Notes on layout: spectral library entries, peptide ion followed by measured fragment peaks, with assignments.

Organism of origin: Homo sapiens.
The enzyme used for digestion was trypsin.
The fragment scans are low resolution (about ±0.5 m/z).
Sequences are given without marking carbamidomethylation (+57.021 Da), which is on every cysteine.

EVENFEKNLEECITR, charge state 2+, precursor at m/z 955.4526
	peak_mz = 392.21, rel = 9
	peak_mz = 454.24, rel = 8, id = b4-18
	peak_mz = 485.23, rel = 5
	peak_mz = 549.37, rel = 6, id = y4
	peak_mz = 601.39, rel = 18, id = b5-18
	peak_mz = 602.42, rel = 5
	peak_mz = 637.43, rel = 5, id = y10-18^2
	peak_mz = 660.57, rel = 8
	peak_mz = 678.45, rel = 20, id = y5
	peak_mz = 680.47, rel = 7
	peak_mz = 698.47, rel = 7
	peak_mz = 713.30, rel = 8
	peak_mz = 717.47, rel = 12
	peak_mz = 752.23, rel = 12
	peak_mz = 753.50, rel = 14
	peak_mz = 754.30, rel = 11
	peak_mz = 756.43, rel = 13
	peak_mz = 768.72, rel = 15
	peak_mz = 776.97, rel = 19, id = y12^2
	peak_mz = 807.57, rel = 28, id = y6
	peak_mz = 833.01, rel = 15
	peak_mz = 838.16, rel = 28
	peak_mz = 838.88, rel = 11
	peak_mz = 841.66, rel = 46, id = y13^2
	peak_mz = 851.50, rel = 11
	peak_mz = 854.65, rel = 18
	peak_mz = 920.57, rel = 36, id = y7
	peak_mz = 923.86, rel = 19
	peak_mz = 933.48, rel = 14
	peak_mz = 937.94, rel = 31
	peak_mz = 938.62, rel = 26
	peak_mz = 946.62, rel = 100, id = precursor-18^2
	peak_mz = 990.55, rel = 10, id = b8
	peak_mz = 1017.65, rel = 10, id = y8-17
	peak_mz = 1018.52, rel = 12
	peak_mz = 1034.54, rel = 32, id = y8
	peak_mz = 1035.62, rel = 8, id = y8 M+1
	peak_mz = 1042.96, rel = 7
	peak_mz = 1059.67, rel = 6
	peak_mz = 1081.77, rel = 6
	peak_mz = 1091.02, rel = 9
	peak_mz = 1140.77, rel = 6
	peak_mz = 1147.59, rel = 7
	peak_mz = 1162.67, rel = 32, id = y9
	peak_mz = 1163.64, rel = 16, id = y9 M+1
	peak_mz = 1174.62, rel = 10
	peak_mz = 1175.64, rel = 13
	peak_mz = 1176.75, rel = 6
	peak_mz = 1215.78, rel = 8
	peak_mz = 1276.78, rel = 8
	peak_mz = 1289.15, rel = 9
	peak_mz = 1291.59, rel = 29, id = y10
	peak_mz = 1292.79, rel = 7, id = y10 M+1
	peak_mz = 1297.59, rel = 5
	peak_mz = 1344.67, rel = 6, id = b11-17
	peak_mz = 1353.54, rel = 8
	peak_mz = 1361.81, rel = 5, id = b11
	peak_mz = 1386.20, rel = 6
	peak_mz = 1439.66, rel = 10
	peak_mz = 1463.65, rel = 5
	peak_mz = 1489.66, rel = 11
	peak_mz = 1563.33, rel = 5
	peak_mz = 1677.14, rel = 5
	peak_mz = 1764.92, rel = 7
Conf.: very high

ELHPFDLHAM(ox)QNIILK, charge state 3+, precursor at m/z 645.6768
	peak_mz = 251.24, rel = 2
	peak_mz = 261.36, rel = 1
	peak_mz = 334.11, rel = 1
	peak_mz = 362.28, rel = 6
	peak_mz = 363.12, rel = 2
	peak_mz = 374.28, rel = 1
	peak_mz = 380.43, rel = 3
	peak_mz = 404.55, rel = 1
	peak_mz = 431.17, rel = 3
	peak_mz = 436.59, rel = 2
	peak_mz = 461.70, rel = 2
	peak_mz = 474.25, rel = 1
	peak_mz = 513.83, rel = 1
	peak_mz = 519.47, rel = 2, id = y13^3
	peak_mz = 525.88, rel = 2
	peak_mz = 532.36, rel = 2
	peak_mz = 542.25, rel = 2
	peak_mz = 559.06, rel = 4
	peak_mz = 565.21, rel = 17, id = y14^3
	peak_mz = 599.06, rel = 100, id = y10^2
	peak_mz = 600.17, rel = 12
	peak_mz = 618.72, rel = 16
	peak_mz = 624.22, rel = 7, id = b5
	peak_mz = 627.71, rel = 8
	peak_mz = 628.57, rel = 5
	peak_mz = 634.06, rel = 12
	peak_mz = 636.75, rel = 10
	peak_mz = 687.32, rel = 1
	peak_mz = 689.22, rel = 1
	peak_mz = 696.09, rel = 1
	peak_mz = 716.44, rel = 2
	peak_mz = 721.34, rel = 33
	peak_mz = 722.34, rel = 7
	peak_mz = 729.04, rel = 2
	peak_mz = 739.34, rel = 10, id = b6
	peak_mz = 740.37, rel = 4, id = b6 M+1
	peak_mz = 769.93, rel = 2
	peak_mz = 773.39, rel = 4
	peak_mz = 778.76, rel = 59, id = y13^2
	peak_mz = 779.66, rel = 3
	peak_mz = 789.39, rel = 2
	peak_mz = 829.76, rel = 6
	peak_mz = 838.73, rel = 2
	peak_mz = 839.50, rel = 2
	peak_mz = 847.01, rel = 2
	peak_mz = 847.87, rel = 3
	peak_mz = 882.45, rel = 2
	peak_mz = 886.41, rel = 4
	peak_mz = 895.01, rel = 2
	peak_mz = 921.71, rel = 2
	peak_mz = 927.50, rel = 2
	peak_mz = 937.70, rel = 2
	peak_mz = 946.52, rel = 5, id = y8
	peak_mz = 947.60, rel = 4, id = y8 M+1
	peak_mz = 971.51, rel = 1
	peak_mz = 972.69, rel = 1
	peak_mz = 1116.84, rel = 1
	peak_mz = 1197.63, rel = 2
Conf.: very high